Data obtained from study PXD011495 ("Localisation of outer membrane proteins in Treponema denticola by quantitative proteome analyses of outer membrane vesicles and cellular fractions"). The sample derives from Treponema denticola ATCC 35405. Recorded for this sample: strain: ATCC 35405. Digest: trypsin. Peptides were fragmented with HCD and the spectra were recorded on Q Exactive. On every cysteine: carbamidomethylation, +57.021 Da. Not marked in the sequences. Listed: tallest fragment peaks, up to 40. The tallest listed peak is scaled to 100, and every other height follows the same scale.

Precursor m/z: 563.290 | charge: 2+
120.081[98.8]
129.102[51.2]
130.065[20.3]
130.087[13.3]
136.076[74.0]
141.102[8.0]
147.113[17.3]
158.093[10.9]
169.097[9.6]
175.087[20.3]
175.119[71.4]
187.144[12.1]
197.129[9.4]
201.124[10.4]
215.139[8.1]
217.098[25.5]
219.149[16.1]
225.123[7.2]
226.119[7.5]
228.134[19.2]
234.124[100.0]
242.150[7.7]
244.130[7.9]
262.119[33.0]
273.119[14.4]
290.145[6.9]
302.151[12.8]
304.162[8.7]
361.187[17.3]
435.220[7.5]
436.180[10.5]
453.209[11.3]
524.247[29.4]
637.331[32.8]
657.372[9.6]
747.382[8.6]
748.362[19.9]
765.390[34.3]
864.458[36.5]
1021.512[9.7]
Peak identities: {"y1": 175.119, "y2": 290.145, "y3": 453.209, "y4": 524.247, "y5": 637.331, "y6": 765.390, "y7": 864.458, "b2": 262.119, "b3": 361.187, "y1-NH3": 158.093, "y2-NH3": 273.119, "y3-NH3": 436.180, "y6-H2O": 747.382, "y6-NH3": 748.362, "a2": 234.124, "int VQ": 228.134, "int QL": 242.150, "Imm-F": 120.081, "Imm-Y": 136.076}
Sequence: NFVQLAYDR
Estimated confidence: secure
Alternative assignments: -
Mods: none; Molecular formula: C51H76N14O15; Monoisotopic mass: 1124.5615 Da; Explained intensity: 69%; Bonds covered: 7 of 8; Protein match: Oligoendopeptidase F, putative (TDE_2738, Q73J38); Precursor neutral mass: 1124.565 Da